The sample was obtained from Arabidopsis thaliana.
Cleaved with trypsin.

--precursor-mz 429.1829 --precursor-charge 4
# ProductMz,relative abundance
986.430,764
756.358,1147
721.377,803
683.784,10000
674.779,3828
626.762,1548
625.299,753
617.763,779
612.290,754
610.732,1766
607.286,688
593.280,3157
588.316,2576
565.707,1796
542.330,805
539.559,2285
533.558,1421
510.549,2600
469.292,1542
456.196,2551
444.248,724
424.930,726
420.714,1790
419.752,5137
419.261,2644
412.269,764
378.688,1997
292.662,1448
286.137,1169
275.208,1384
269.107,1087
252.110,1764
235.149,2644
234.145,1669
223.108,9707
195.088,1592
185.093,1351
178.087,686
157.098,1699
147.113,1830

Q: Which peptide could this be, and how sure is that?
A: PSYGGHEDDGDDGHKK (confidence 99%)

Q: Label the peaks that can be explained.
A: y13++ at 683.784, y13-H2O++ at 674.779, y4++ at 235.149, y14+++ at 510.549, y13+++ at 456.196, y15+++ at 539.559, y7++ at 378.688, y1 at 147.113, b11++ at 565.707, int(GGH) at 252.110, a2 at 157.098, int(GH) at 195.088, y11++ at 626.762, y4 at 469.292, y5++ at 292.662, y2 at 275.208, b2 at 185.093, y7 at 756.358, y11-H2O++ at 617.763, y3 at 412.269, y9 at 986.430, parent-NH3++++ at 424.930

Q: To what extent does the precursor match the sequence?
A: That is an error of -0.1 ppm, since the calculated m/z is 429.1829.

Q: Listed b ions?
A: b2 and b11.

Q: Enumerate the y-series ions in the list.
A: y1, y2, y3, y4, y5, y7, y9, y11, y13, y14 and y15.

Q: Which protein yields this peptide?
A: Uncharacterized protein (AXX17_At3g31880, A0A178VBF3), residues 133 to 148 (not unique: other genes encoding it, 4).